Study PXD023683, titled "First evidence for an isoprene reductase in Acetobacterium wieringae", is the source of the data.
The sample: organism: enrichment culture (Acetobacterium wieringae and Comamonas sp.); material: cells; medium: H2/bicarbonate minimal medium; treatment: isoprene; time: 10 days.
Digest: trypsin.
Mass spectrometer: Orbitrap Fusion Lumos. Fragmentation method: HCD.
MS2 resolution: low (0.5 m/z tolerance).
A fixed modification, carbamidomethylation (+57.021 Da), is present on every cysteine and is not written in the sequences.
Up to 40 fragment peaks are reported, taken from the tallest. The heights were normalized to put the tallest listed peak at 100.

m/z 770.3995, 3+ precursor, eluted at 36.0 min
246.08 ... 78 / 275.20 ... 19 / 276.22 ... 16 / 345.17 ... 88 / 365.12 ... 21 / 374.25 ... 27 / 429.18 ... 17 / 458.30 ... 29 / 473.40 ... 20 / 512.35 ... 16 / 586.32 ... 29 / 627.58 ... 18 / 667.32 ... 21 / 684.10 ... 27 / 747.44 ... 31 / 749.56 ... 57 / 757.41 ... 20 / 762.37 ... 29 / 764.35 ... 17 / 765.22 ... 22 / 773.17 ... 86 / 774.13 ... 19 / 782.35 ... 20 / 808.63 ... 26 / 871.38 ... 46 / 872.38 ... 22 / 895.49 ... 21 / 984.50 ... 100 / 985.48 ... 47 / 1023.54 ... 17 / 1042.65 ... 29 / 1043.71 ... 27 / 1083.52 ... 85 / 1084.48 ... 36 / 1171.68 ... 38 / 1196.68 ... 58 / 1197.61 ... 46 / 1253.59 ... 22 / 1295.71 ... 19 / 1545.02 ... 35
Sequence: QAMDFTAPYLENDQVIVVKK
Estimated probability: 0.90
Other contenders: n/a
Mods: none; Molecular formula: C104H165N25O32S; Calculated monoisotopic mass: 2308.1773 Da; Precursor mass error: -0.3 ppm; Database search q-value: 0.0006
Matched peaks:
246.08 ... 78 [?] / 275.20 ... 19 [y2] / 276.22 ... 16 [?] / 345.17 ... 88 [?] / 365.12 ... 21 [?] / 374.25 ... 27 [y3] / 429.18 ... 17 [b4-NH3 or y11(3+)] / 458.30 ... 29 [?] / 473.40 ... 20 [y4] / 512.35 ... 16 [?] / 586.32 ... 29 [y5 or y10(2+)] / 627.58 ... 18 [?] / 667.32 ... 21 [?] / 684.10 ... 27 [?] / 747.44 ... 31 [b7-H2O] / 749.56 ... 57 [?] / 757.41 ... 20 [?] / 762.37 ... 29 [?] / 764.35 ... 17 [?] / 765.22 ... 22 [b7] / 773.17 ... 86 [y13(2+)] / 774.13 ... 19 [?] / 782.35 ... 20 [?] / 808.63 ... 26 [y14(2+)] / 871.38 ... 46 [?] / 872.38 ... 22 [?] / 895.49 ... 21 [?] / 984.50 ... 100 [?] / 985.48 ... 47 [?] / 1023.54 ... 17 [?] / 1042.65 ... 29 [y9] / 1043.71 ... 27 [?] / 1083.52 ... 85 [?] / 1084.48 ... 36 [?] / 1171.68 ... 38 [y10] / 1196.68 ... 58 [?] / 1197.61 ... 46 [?] / 1253.59 ... 22 [?] / 1295.71 ... 19 [?] / 1545.02 ... 35 [y13]